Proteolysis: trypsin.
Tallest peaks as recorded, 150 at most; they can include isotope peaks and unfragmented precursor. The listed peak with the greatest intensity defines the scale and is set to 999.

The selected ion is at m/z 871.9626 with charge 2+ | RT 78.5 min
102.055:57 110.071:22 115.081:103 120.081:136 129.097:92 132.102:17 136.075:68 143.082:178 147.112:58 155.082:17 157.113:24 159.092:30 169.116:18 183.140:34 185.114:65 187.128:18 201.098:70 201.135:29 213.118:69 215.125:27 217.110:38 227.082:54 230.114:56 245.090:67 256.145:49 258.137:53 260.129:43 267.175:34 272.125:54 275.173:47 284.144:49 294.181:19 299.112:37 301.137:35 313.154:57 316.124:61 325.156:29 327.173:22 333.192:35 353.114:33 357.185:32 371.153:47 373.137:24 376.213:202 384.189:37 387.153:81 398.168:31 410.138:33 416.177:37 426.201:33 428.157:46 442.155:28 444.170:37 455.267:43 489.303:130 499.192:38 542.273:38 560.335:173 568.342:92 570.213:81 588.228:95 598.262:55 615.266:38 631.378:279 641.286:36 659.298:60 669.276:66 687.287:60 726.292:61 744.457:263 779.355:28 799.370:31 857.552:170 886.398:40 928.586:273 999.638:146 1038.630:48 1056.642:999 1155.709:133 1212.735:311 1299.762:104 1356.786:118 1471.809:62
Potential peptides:
1. AAEDGSGVGAAIIAALTQK	probable
Modifications: none
Formula: C74H127N21O27
Calculated monoisotopic mass: 1741.9210 Da
Precursor mass error: -6.0 ppm
Measured neutral mass: 1741.911 Da
Specificity: one end was not made by the enzyme
Annotated peaks: 102.055 is immonium E, 143.082 is b2, 147.112 is y1, 230.114 is internal-TQ, 272.125 is b3, 275.173 is y2, 373.137 is internal-AEDG, 376.213 is y3, 387.153 is b4, 416.177 is a5, 444.170 is b5, 489.303 is y4, 560.335 is y5, 570.213 is b7-18, 588.228 is b7, 631.378 is y6, 659.298 is a8, 669.276 is b8-18, 687.287 is b8, 744.457 is y7, 857.552 is y8, 886.398 is b11, 928.586 is y9, 1038.630 is y11-18, 1056.642 is y11, 1155.709 is y12, 1212.735 is y13, 1299.762 is y14, 1356.786 is y15, 1471.809 is y16